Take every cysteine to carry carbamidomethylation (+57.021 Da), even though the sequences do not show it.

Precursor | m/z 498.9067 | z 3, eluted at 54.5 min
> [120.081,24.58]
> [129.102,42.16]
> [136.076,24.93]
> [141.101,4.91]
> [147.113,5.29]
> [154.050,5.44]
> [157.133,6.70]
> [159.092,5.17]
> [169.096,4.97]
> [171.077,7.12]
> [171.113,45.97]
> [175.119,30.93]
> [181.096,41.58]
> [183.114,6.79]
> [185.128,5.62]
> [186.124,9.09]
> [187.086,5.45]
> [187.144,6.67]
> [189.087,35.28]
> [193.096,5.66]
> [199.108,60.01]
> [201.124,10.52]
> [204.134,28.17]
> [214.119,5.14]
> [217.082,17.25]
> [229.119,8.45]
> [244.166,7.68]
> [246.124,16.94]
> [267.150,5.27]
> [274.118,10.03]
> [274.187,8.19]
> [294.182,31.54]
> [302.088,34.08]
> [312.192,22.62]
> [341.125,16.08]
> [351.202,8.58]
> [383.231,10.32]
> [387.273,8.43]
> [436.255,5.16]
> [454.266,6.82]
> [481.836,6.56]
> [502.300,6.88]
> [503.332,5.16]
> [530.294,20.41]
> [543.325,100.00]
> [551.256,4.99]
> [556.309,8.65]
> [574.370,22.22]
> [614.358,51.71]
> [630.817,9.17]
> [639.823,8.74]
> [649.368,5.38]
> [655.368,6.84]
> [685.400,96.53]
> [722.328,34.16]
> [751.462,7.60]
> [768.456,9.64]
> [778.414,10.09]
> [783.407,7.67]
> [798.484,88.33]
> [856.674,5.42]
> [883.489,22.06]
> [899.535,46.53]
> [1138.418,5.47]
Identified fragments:
175.119 → y1 +R
274.187 → y2 +V
387.273 → y3 +I
502.300 → y4 +D
649.368 → y5 +F
778.414 → y6 +E
639.823 → y10 2+
217.082 → b2 +SE
630.817 → y10-H2O 2+
189.087 → a2
120.081 → imm. F
Candidate: SEENEKEFDIVR
Probability: 90%
Modifications: none | Precursor error: -1.0 ppm | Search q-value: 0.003 | Source protein: Ribosome hibernation promoting factor (hpf, A0A3Q8C8Y2) | Residues: 114-125 | Protein's organism: Liquorilactobacillus hordei | Neutral mass: 1493.698 Da | Specificity: one end was not made by the enzyme | Residues the ladder does not order: S1-E2, E3-K6

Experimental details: Sample details: organism: Liquorilactobacillus hordei; strain: TMW 1.1822; material: whole culture cells; treatment: none (single culture); time: 10 hour; medium: water kefir medium. Cleavage enzyme: trypsin. Acquired on Q Exactive HF with HCD.